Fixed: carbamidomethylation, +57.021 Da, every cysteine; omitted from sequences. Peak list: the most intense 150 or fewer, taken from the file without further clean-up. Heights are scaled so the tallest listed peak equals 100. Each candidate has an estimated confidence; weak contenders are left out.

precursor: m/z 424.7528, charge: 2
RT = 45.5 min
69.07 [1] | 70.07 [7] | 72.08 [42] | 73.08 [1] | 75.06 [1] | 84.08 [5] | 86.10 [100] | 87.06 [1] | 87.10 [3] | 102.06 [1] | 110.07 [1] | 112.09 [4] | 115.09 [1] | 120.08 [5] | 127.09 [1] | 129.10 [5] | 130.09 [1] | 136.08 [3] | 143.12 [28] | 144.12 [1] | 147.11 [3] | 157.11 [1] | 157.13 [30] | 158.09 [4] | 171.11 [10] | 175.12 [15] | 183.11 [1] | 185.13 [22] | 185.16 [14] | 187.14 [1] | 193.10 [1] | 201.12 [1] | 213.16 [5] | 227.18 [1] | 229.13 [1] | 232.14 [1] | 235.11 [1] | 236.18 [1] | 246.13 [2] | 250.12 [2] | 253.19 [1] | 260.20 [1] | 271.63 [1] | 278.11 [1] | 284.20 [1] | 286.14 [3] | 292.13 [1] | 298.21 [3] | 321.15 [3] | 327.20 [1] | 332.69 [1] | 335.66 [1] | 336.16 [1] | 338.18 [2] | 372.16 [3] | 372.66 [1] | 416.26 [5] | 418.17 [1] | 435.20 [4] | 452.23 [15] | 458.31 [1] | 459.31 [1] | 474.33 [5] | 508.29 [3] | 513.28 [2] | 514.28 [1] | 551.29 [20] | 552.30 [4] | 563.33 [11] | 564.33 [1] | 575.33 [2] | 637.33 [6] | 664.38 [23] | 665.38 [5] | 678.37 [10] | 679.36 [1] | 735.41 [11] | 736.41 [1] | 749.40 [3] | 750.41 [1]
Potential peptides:
1) LALVNYR, confident
PTMs: none
Elemental formula: C39H65N11O10
Calculated mass: 847.4916 Da
Error: -0.6 ppm
Explained intensity: 70%
Bond coverage: 6 of 6
Observed mass: 847.491 Da
Order not shown by the fragments: none
What each peak is:
- imm L/I, 86.10
- imm V, 72.08
- a2, 157.13
- y5, 664.38
- b2, 185.13
- y4, 551.29
- y1, 175.12
- y3, 452.23
- internal LV-CO, 185.16
- y6, 735.41
- y5 isotope, 665.38
- internal LV, 213.16
- y1-NH3, 158.09
- imm R-NH3, 112.09
- y4 isotope, 552.30
- y3-NH3, 435.20
- y2-NH3, 321.15
- imm L/I isotope, 87.10
- b3, 298.21
- imm Y, 136.08
- internal NY-CO, 250.12
- y2, 338.18
- internal NY, 278.11
- internal LVN, 327.20
- internal ALV, 284.20
- y6 isotope, 736.41
- y5²⁺, 332.69
- imm V isotope, 73.08
- imm N, 87.06

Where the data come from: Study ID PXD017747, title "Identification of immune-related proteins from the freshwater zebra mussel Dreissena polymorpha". This sample is of Dreissena polymorpha origin. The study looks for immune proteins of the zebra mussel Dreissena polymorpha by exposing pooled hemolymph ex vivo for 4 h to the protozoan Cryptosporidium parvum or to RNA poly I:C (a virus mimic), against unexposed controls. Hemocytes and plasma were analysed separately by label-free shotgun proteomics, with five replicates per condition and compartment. Protein digestion was performed with trypsin. Source instrument: Q Exactive HF.